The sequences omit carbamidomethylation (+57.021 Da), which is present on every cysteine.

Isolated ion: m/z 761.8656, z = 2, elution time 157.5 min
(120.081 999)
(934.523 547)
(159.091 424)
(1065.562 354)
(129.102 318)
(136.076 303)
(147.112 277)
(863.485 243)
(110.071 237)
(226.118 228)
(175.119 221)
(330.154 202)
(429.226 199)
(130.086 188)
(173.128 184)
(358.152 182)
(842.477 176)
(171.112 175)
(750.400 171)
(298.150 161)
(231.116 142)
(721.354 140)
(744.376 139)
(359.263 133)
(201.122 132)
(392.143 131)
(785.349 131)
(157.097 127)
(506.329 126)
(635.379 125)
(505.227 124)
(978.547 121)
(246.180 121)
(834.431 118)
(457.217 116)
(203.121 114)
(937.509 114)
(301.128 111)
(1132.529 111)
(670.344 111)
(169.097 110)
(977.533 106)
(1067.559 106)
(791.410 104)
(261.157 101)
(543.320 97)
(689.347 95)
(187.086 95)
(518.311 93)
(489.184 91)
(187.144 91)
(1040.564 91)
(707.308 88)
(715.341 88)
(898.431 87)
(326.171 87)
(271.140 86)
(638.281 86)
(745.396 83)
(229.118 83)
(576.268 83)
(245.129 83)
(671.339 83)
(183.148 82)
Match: GSVFSFLFDM(ox)ATGK
Match probability: 90%
Modified residues: oxidation on M10
Molecular formula: C70H103N15O21S
Monoisotopic mass: 1521.7174 Da
Mass error: -0.5 ppm
Backbone bonds with an ion: 5 of 13
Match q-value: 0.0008
From protein: WD repeat-containing protein 13 (Wdr13, Q91V09)
Position in protein: 326-339
Species: Mus musculus
Measured neutral mass: 1521.717 Da
Ions assigned:
(120.081 999) F immonium
(934.523 547) ?
(159.091 424) ?
(1065.562 354) ?
(129.102 318) y1-H2O
(136.076 303) ?
(147.112 277) y1
(863.485 243) ?
(110.071 237) ?
(226.118 228) b3-H2O
(175.119 221) ?
(330.154 202) ?
(429.226 199) ?
(130.086 188) y1-NH3
(173.128 184) ?
(358.152 182) ?
(842.477 176) ?
(171.112 175) ?
(750.400 171) ?
(298.150 161) ?
(231.116 142) ?
(721.354 140) y7-CH4SO
(744.376 139) ?
(359.263 133) ?
(201.122 132) ?
(392.143 131) ?
(785.349 131) y7
(157.097 127) ?
(506.329 126) ?
(635.379 125) ?
(505.227 124) ?
(978.547 121) ?
(246.180 121) ?
(834.431 118) y8-CH4SO
(457.217 116) ?
(203.121 114) ?
(937.509 114) ?
(301.128 111) ?
(1132.529 111) y10
(670.344 111) ?
(169.097 110) ?
(977.533 106) ?
(1067.559 106) ?
(791.410 104) ?
(261.157 101) ?
(543.320 97) ?
(689.347 95) ?
(187.086 95) ?
(518.311 93) ?
(489.184 91) ?
(187.144 91) ?
(1040.564 91) ?
(707.308 88) ?
(715.341 88) ?
(898.431 87) y8
(326.171 87) ?
(271.140 86) ?
(638.281 86) y6
(745.396 83) ?
(229.118 83) ?
(576.268 83) ?
(245.129 83) ?
(671.339 83) ?
(183.148 82) ?

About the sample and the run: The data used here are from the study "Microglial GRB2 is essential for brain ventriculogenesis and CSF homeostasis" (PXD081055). Sample origin: Mus musculus. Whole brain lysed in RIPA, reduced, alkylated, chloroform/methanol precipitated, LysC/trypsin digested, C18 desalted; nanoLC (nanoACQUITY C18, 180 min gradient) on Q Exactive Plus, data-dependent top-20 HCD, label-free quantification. Sample conditions: material: whole brain; genotype: wild type (Grb2 fl/fl control). Digestion protease: trypsin. MS instrument: Q Exactive Plus | fragmentation: HCD.